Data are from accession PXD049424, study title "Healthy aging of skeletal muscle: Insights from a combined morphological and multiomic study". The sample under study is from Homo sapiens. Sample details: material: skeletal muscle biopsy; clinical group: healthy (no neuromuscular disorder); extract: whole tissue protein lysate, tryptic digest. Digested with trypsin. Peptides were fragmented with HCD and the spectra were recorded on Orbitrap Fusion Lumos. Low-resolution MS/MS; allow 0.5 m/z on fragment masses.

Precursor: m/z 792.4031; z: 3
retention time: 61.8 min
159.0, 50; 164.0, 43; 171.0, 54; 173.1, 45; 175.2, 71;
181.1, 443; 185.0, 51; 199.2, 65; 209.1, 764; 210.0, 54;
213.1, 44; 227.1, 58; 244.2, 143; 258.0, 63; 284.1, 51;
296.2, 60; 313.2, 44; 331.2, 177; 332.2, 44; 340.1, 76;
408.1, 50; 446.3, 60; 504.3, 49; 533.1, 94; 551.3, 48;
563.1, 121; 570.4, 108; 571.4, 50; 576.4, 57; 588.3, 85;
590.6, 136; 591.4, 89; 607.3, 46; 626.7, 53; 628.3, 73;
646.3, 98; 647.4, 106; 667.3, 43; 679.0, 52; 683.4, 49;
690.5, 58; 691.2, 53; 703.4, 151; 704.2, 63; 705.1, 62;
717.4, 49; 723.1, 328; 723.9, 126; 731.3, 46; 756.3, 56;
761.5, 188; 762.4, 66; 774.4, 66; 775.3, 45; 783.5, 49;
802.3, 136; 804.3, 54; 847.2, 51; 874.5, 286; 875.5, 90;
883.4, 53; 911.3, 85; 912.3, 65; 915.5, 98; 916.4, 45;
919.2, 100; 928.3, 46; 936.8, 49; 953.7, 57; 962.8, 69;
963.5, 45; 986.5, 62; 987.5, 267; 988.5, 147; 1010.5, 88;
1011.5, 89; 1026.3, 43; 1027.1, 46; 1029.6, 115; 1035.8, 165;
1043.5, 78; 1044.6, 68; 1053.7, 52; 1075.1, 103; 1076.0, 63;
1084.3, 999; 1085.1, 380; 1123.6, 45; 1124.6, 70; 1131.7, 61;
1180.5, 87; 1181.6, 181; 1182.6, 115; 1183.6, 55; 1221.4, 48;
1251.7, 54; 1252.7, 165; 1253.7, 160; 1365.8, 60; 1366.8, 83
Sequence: HAPPTYEDVIAGHILDISDSPK, probability 99%
Modified residues: none; Chemical formula: C106H163N27O35; Precursor error: +2.9 ppm; Explained intensity: 54%; Source protein: Xin actin-binding repeat-containing protein 2 (XIRP2, A4UGR9); Protein positions: 3278-3299; Neutral mass: 2374.187 Da
Peak labels: 181.1 a2; 209.1 b2; 227.1 y2-NH3; 244.2 y2; 313.2 y3-H2O; 331.2 y3; 446.3 y4; 504.3 b5; 563.1 y10++; 570.4 y16+++; 646.3 y6; 667.3 b6; 683.4 y13++; 723.1 y20+++; 761.5 y7; 762.4 y7 isotope; 874.5 y8; 875.5 y8 isotope; 883.4 a8; 911.3 b8; 987.5 y9 or y18++; 1010.5 b9; 1035.8 y19++; 1075.1 y20-H2O++; 1084.3 y20++; 1123.6 b10; 1124.6 y10; 1181.6 y11; 1182.6 y11 isotope; 1251.7 b12; 1252.7 y12; 1253.7 y12 isotope; 1365.8 y13